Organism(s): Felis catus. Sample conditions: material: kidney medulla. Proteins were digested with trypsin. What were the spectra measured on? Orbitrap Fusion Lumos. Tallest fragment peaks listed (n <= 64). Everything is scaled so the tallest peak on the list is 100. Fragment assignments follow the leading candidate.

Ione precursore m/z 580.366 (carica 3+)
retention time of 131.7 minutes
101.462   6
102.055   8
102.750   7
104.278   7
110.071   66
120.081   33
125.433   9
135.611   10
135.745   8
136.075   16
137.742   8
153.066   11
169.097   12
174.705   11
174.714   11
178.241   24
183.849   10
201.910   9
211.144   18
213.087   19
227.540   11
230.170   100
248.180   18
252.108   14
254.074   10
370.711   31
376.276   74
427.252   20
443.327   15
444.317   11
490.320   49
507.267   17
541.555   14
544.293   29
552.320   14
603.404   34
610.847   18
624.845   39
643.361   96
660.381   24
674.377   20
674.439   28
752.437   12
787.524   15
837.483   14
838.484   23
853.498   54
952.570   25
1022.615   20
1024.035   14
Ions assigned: y1 = 376.276, y2 = 490.320, y3 = 603.404, y4 = 674.439, y5 = 787.524, b3 = 544.293, b4 = 643.361, b6 = 853.498, b7 = 952.570, cleaved tag = 230.170
Likeliest peptide: (tmt)-DAQVPIVLAINK(tmt) [confident, 99%]
PTMs: a TMT 6/10/11-plex tag on the N-terminus and a TMT 6/10/11-plex tag on K12 | Elemental formula: C74[13C]8H141N17[15N]2O21 | Theoretical neutral mass: 1738.0759 Da | Matched intensity: 43% | Backbone bonds with an ion: 8 of 11 | Protein: Translation initiation factor IF-2, mitochondrial (MTIF2, A0ABI7VRK0) | Taxon: Felis catus | Observed mass: 1738.076 Da | Stretches of unproven order: D1-Q3, P5-I6